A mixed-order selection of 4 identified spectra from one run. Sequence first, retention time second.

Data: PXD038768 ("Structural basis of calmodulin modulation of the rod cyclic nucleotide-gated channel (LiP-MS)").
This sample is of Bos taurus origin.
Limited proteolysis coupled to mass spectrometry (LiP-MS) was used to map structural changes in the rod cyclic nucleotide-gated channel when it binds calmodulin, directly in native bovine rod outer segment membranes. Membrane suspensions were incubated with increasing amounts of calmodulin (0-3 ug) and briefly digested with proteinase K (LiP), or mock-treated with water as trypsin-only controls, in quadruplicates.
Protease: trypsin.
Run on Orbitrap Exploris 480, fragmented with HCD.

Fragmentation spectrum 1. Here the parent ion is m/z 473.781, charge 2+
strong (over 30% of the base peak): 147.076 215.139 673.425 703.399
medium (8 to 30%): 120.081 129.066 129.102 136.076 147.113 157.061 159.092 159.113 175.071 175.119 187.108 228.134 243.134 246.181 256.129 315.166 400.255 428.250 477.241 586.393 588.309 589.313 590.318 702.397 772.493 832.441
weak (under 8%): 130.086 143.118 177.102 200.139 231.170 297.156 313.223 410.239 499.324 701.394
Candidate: SSVSLGGIVK (confident, 99%)
Explained peaks:
* 129.10 = y1-H2O
* 130.09 = y1-NH3
* 147.08 = a2
* 147.11 = y1
* 157.06 = b2-H2O
* 159.11 = internal SV-CO
* 175.07 = b2
* 187.11 = internal SV
* 228.13 = internal LGG
* 246.18 = y2
* 256.13 = b3-H2O
* 315.17 = internal SLGG
* 586.39 = y6
* 673.43 = y7
* 772.49 = y8
Elution time: 65.1 minutes

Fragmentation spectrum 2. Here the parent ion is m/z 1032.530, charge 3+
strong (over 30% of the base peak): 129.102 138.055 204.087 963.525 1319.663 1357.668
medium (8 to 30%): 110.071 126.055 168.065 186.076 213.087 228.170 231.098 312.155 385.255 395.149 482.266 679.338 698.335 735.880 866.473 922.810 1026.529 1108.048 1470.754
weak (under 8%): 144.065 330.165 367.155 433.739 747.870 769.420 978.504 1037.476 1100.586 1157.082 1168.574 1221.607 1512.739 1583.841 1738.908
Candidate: ETVKPVEVEEGESVILPC[Carbamidomethyl]HPPPSAEPLR (confident, 99%)
Explained peaks:
* 110.07 = imm. H
* 213.09 = b2-H2O
* 228.17 = internal VK
* 231.10 = b2
* 312.16 = b3-H2O
* 330.17 = b3
* 385.26 = y3
* 395.15 = internal PC[Carbamidomethyl]H
* 433.74 = y8++
* 482.27 = y9++
* 679.34 = y12++
* 698.34 = b13-H2O++
* 735.88 = y13++
* 747.87 = b14-H2O++
* 769.42 = y7
* 866.47 = y8
* 922.81 = y25+++
* 963.53 = y9
* 978.50 = y18++
* 1026.53 = p-H2O+++
* 1100.59 = y10
* 1157.08 = y21++
* 1221.61 = y22++
* 1319.66 = y24++
* 1357.67 = y12
* 1470.75 = y13
* 1512.74 = b14
* 1583.84 = y14
* 1738.91 = b16
Elution time: 89.7 minutes

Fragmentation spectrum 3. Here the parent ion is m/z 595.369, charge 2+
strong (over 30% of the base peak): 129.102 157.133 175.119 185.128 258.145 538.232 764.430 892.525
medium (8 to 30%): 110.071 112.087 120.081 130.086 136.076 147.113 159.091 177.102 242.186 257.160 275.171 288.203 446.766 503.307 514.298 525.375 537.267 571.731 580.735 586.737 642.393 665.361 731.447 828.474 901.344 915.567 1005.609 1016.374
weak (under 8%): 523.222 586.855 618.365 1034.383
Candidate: ALLKVKFDQK (confident, 99%)
Explained peaks:
* 120.08 = imm. F
* 129.10 = y1-H2O
* 130.09 = y1-NH3
* 147.11 = y1
* 157.13 = a2
* 185.13 = b2
* 242.19 = internal LK
* 257.16 = y2-H2O
* 258.15 = y2-NH3
* 275.17 = y2
* 446.77 = y7++
* 503.31 = y8++
* 525.38 = b5
* 537.27 = y4
* 586.86 = p-NH3++
* 665.36 = y5
* 764.43 = y6
* 892.53 = y7
* 915.57 = b8
* 1005.61 = y8
Elution time: 54.9 minutes

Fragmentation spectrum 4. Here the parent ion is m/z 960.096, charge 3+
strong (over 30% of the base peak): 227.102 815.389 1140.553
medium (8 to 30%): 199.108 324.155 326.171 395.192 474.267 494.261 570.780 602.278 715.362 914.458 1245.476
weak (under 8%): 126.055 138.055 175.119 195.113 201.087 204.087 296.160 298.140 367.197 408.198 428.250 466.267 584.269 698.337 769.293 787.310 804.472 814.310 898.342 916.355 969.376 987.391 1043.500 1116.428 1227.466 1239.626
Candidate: EASSGPEEEAEEPPEAVPEVPEDEAVR (confident, 99%)
Explained peaks:
* 175.12 = y1
* 195.11 = internal PP
* 199.11 = internal PE-CO
* 201.09 = b2
* 227.10 = internal PE
* 298.14 = internal PEA
* 324.16 = internal EPP
* 326.17 = internal VPE
* 395.19 = internal PPEA
* 408.20 = y7++
* 474.27 = y4
* 494.26 = internal PPEAV
* 570.78 = y10++
* 769.29 = b8-H2O
* 787.31 = b8
* 815.39 = y7
* 898.34 = b9-H2O
* 914.46 = y8
* 916.36 = b9
* 969.38 = b10-H2O
* 987.39 = b10
* 1043.50 = y9
* 1116.43 = b11
* 1140.55 = y10
* 1227.47 = b12-H2O
* 1239.63 = y11
* 1245.48 = b12
Elution time: 76.2 minutes